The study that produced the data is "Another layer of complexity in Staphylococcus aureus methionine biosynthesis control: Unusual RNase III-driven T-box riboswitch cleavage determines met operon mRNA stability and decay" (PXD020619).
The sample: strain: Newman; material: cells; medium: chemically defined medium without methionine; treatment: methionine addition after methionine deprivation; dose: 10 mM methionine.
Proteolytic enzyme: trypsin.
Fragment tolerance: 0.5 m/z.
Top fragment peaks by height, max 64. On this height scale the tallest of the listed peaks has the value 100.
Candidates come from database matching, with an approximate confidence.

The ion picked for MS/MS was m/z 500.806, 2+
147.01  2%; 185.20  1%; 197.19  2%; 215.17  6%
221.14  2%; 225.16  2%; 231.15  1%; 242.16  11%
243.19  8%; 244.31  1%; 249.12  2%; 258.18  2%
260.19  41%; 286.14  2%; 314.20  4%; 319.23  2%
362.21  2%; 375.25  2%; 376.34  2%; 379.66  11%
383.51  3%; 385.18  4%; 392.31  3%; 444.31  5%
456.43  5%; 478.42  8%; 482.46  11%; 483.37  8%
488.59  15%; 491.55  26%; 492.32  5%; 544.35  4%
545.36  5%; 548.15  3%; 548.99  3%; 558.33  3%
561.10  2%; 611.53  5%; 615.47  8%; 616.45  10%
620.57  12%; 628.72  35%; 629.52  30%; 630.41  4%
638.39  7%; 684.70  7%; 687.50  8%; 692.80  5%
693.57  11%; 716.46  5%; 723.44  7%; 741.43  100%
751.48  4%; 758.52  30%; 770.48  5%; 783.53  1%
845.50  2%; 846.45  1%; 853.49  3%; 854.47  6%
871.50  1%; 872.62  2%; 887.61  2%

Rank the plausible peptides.
LEAAIKDLK, probability 98%

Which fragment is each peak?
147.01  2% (unassigned); 185.20  1% (unassigned); 197.19  2% (unassigned); 215.17  6% (a2)
221.14  2% (unassigned); 225.16  2% (b2-H2O); 231.15  1% (unassigned); 242.16  11% (y2-H2O)
243.19  8% (unassigned); 244.31  1% (unassigned); 249.12  2% (unassigned); 258.18  2% (unassigned)
260.19  41% (y2); 286.14  2% (a3); 314.20  4% (b3); 319.23  2% (unassigned)
362.21  2% (unassigned); 375.25  2% (y3); 376.34  2% (unassigned); 379.66  11% (y7++)
383.51  3% (unassigned); 385.18  4% (b4); 392.31  3% (unassigned); 444.31  5% (y8++)
456.43  5% (unassigned); 478.42  8% (unassigned); 482.46  11% (unassigned); 483.37  8% (unassigned)
488.59  15% (unassigned); 491.55  26% (unassigned); 492.32  5% (unassigned); 544.35  4% (unassigned)
545.36  5% (unassigned); 548.15  3% (unassigned); 548.99  3% (unassigned); 558.33  3% (unassigned)
561.10  2% (unassigned); 611.53  5% (unassigned); 615.47  8% (unassigned); 616.45  10% (y5)
620.57  12% (unassigned); 628.72  35% (unassigned); 629.52  30% (unassigned); 630.41  4% (unassigned)
638.39  7% (unassigned); 684.70  7% (unassigned); 687.50  8% (y6); 692.80  5% (unassigned)
693.57  11% (unassigned); 716.46  5% (unassigned); 723.44  7% (b7-H2O); 741.43  100% (b7)
751.48  4% (unassigned); 758.52  30% (y7); 770.48  5% (unassigned); 783.53  1% (unassigned)
845.50  2% (unassigned); 846.45  1% (unassigned); 853.49  3% (unassigned); 854.47  6% (b8)
871.50  1% (unassigned); 872.62  2% (unassigned); 887.61  2% (y8)

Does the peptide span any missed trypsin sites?
Cleavage did not occur after K6; the total is 1.

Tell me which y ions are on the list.
y2, y3, y5, y6, y7 and y8.

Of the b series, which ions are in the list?
b3, b4, b7 and b8.

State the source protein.
Phosphoglycerate kinase (pgk, A6QF82), residues 100 to 108.